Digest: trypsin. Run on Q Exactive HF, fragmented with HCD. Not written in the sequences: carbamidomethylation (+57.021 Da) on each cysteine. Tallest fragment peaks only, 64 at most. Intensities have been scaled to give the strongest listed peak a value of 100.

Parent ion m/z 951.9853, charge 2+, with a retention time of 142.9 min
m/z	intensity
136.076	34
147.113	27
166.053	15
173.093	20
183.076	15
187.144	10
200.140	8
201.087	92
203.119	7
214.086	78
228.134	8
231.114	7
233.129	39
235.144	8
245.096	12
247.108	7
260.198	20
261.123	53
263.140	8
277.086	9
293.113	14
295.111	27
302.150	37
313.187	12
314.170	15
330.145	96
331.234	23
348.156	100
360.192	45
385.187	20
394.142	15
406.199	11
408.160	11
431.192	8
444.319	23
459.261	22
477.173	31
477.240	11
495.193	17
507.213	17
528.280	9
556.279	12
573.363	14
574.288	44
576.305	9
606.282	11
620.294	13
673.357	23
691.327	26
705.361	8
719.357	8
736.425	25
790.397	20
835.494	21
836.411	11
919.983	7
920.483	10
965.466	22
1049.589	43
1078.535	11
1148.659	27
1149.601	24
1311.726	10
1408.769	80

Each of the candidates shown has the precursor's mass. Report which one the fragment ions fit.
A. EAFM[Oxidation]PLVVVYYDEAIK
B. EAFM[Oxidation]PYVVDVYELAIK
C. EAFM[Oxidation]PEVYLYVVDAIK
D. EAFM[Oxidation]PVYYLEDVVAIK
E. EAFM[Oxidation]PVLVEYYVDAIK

B (EAFM[Oxidation]PYVVDVYELAIK). Matched fragment ions of the b and y series: 8 for A, 14 for B, 8 for C, 9 for D and 8 for E.

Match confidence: very high, 99%
Assigned peaks:
348.156	b3
330.145	b3-H2O
201.087	b2
1408.769	y12
261.123	int. PY
360.192	int. PYV
574.288	int. PYVVD
1049.589	y9
233.129	int. PY-CO
136.076	immonium Y
295.111	int. FM[Oxidation]
147.113	y1
1148.659	y10
736.425	y6
331.234	y3
444.319	y4
673.357	int. PYVVDV
459.261	int. PYVV
835.494	y7
173.093	a2
260.198	y2
507.213	int. DVYE
495.193	b4
314.170	int. VVD
183.076	b2-H2O
293.113	int. YE
573.363	y5
245.096	int. M[Oxidation]P
406.199	int. YEL
408.160	int. M[Oxidation]PY
920.483	prec-CH4SO++ M+1
1311.726	y11
235.144	int. YV-CO
431.192	b4-CH4SO
263.140	int. YV
919.983	prec-CH4SO++